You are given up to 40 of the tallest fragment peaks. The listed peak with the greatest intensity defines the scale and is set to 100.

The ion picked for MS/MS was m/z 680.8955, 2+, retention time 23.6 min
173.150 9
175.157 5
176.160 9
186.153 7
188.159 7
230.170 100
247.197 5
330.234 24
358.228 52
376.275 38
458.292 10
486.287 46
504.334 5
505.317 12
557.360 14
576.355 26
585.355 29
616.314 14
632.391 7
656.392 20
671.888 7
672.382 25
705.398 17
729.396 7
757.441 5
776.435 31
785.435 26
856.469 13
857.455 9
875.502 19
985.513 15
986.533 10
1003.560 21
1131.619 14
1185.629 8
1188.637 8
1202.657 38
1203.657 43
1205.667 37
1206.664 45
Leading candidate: (tmt)-QQVAEAEK(tmt) - near certain
Mods: a TMT 6/10/11-plex tag on the N-terminus and a TMT 6/10/11-plex tag on K8 | Monoisotopic mass: 1359.7764 Da | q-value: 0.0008 | Order taken from the database: none
Peak identities: 230.170 tag ion; 330.234 a(1); 358.228 b(1); 376.275 y(1); 458.292 a(2); 486.287 b(2); 505.317 y(2); 557.360 a(3); 576.355 y(3); 585.355 b(3); 656.392 b(4); 671.888 precursor-H2O++; 672.382 precursor-NH3++; 705.398 y(4); 757.441 a(5); 776.435 y(5); 785.435 b(5); 856.469 b(6); 875.502 y(6); 985.513 b(7); 986.533 y(7)-NH3; 1003.560 y(7)

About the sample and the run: The sample was prepared from Rattus norvegicus. The sample was digested using trypsin. How were the spectra acquired? On Q Exactive, using HCD.